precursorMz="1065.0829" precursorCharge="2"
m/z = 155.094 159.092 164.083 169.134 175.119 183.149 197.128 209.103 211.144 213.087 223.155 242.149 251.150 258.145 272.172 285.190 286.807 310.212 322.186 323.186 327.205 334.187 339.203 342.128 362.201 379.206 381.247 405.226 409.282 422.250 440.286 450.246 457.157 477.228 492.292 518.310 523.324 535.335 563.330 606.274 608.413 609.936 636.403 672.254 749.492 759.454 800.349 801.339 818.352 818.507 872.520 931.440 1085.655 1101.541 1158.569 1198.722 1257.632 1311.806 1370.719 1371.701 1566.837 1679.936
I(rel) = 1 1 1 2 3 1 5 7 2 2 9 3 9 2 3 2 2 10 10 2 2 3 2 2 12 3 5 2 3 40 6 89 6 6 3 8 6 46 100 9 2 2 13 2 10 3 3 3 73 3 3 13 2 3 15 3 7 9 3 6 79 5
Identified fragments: y3+ +SQK (362.20); y4+ +D (477.23); y5+ +E (606.27); y7+ +PD (818.35); y8+ +I (931.44); y10+ +GI (1101.54); y11+ +G (1158.57); y12+ +V (1257.63); y13+ +I (1370.72); y15+ +PV (1566.84); y16+ +I (1679.94); b3+ +AGL (242.15); b5+ +AH (450.25); b6+ +I (563.33); b8+ +PV (759.45); b9+ +I (872.52); b12+ +VGG (1085.66); b13+ +I (1198.72); b14+ +I (1311.81); y2-NH3+ (258.15); y7-H2O+ (800.35); y7-NH3+ (801.34); a5+ (422.25); a6+ (535.34); internal PV-CO (169.13); internal IP-CO (183.15); internal PV (197.13); internal AH (209.10); internal IP (211.14); internal PD (213.09); internal HI-CO (223.16); internal HI (251.15); internal IPV (310.21); internal LAH (322.19); internal IVGG (327.21); internal PDE (342.13); internal GLAH (379.21); internal GIIP (381.25); internal PVIV (409.28); internal PDED (457.16); internal PVIVGG (523.32)
Sequence: AGLAHIPVIVGGIIPDEDSQK
Conf.: very high, 99%
Modifications: none | Elemental formula: C95H157N25O30 | Explained intensity: 89% | Bonds covered: 13 of 20 | Protein match: Methylmalonyl-CoA mutase (SPO0368, Q5LXF8) | Protein positions: 610-630 | Protein's organism: Ruegeria pomeroyi | Order taken from the database: A1-L3, A4-H5, P7-V8, P15-D16, S19-K21

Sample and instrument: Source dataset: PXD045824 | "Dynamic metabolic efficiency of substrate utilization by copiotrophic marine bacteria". Species in the dataset: Alteromonas macleodii and Ruegeria pomeroyi DSS-3. Conditions of this sample: strain: DSS-3; material: cells; medium: acetate. The proteins underwent trypsin digestion. The instrument in this experiment was Orbitrap Fusion.